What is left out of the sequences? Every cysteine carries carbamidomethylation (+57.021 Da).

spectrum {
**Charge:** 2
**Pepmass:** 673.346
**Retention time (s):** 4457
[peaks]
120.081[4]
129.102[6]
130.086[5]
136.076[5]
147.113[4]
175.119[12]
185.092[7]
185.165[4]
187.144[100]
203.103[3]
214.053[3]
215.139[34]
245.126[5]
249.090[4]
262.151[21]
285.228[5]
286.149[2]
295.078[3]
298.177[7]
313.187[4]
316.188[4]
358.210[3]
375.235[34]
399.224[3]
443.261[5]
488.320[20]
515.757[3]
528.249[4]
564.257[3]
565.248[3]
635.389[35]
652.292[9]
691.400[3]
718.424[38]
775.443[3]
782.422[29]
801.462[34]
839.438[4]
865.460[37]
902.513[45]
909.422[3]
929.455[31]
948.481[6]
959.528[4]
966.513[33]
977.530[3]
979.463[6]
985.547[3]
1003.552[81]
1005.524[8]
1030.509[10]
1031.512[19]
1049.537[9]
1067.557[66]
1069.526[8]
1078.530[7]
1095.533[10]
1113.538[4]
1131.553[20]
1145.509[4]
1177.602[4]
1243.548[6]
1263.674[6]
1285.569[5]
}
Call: TLTTM[Oxidation]M[Oxidation]FILSR - confident, 99%
Mods: oxidation on M5 and oxidation on M6
Explained intensity: 62%
Bond coverage: 9 of 10
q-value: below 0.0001
Precursor neutral mass: 1344.677 Da
Residues whose order the peaks leave open: T1-L2
Marked peaks:
  175.119 y1
  262.151 y2
  375.235 y3
  488.320 y4
  635.389 y5
  782.422 y6
  929.455 y7
  1030.509 y8
  515.757 y8^2+
  1131.553 y9
  215.139 b2
  316.188 b3
  245.126 y2-NH3
  358.210 y3-NH3
  718.424 y6-CH4SO
  865.460 y7-CH4SO
  966.513 y8-CH4SO
  1067.557 y9-CH4SO
  1113.538 y9-H2O
  298.177 b3-H2O
  399.224 b4-H2O
  187.144 a2
  185.092 TT-H2O internal
  203.103 TT internal
  249.090 TM[Oxidation] internal
  295.078 M[Oxidation]M[Oxidation] internal
  120.081 immonium F

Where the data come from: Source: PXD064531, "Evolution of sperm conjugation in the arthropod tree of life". The study traces how sperm conjugation evolved across arthropods and uses comparative proteomics of spermatostyles (sperm conjugate structures) from true bugs to test for molecular convergence with beetles. Spermatostyles pooled from several males were prepared in two replicate samples per species, each split into four gel slices. Recorded for this sample: organism: Cuerna striata; material: spermatostyles (pooled from several males); extract: SDS-PAGE gel slice, in-gel tryptic digest; fraction: gel slice 4. Proteins were digested with trypsin. MS used: Orbitrap Fusion Lumos.